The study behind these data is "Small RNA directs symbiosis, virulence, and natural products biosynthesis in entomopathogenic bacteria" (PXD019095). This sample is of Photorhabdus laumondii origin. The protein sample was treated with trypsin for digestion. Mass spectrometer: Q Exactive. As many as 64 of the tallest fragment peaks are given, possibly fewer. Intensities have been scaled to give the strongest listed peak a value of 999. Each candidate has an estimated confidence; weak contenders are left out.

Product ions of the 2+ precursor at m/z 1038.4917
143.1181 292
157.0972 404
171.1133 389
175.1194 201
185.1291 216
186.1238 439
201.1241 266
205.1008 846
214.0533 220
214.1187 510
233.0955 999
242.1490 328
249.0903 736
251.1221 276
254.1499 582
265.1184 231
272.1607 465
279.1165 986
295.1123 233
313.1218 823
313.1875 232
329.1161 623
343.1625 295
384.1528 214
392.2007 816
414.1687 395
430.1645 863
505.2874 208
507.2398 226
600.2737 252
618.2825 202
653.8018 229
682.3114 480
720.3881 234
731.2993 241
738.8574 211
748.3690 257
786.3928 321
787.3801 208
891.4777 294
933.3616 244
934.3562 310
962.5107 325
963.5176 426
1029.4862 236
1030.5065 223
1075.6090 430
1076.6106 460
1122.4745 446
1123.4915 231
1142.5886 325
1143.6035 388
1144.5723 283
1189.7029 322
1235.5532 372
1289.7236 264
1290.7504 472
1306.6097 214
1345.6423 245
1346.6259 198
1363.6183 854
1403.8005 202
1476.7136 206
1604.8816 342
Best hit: FMIINEDSDGIAGIAVTM(ox)Y
Confidence: 0.99
Mods: oxidation on M18
Chemical formula: C91H142N20O31S2
Monoisotopic mass: 2074.9591 Da
Intensity explained: 36%
Backbone bonds with an ion: 11 of 18
From protein: Uncharacterized protein (GPY51_05945, A0A6L9JHU2)
Residues: 131-149
Taxon: Photorhabdus laumondii
Assignments:
242.15 GIA internal
251.12 a2+
254.15 AVT-H2O internal
265.12 y2-CH4SO+
272.16 AVT internal
279.12 b2+
313.19 AGIA internal
329.12 y2+
392.20 b3+
430.16 y3+
505.29 b4+
600.27 y5+
748.37 b6+
1029.49 precursor-H2O++
1122.47 b10+
1123.49 b10+ iso1
1235.55 b11+
1306.61 b12+
1363.62 b13+
1476.71 b14+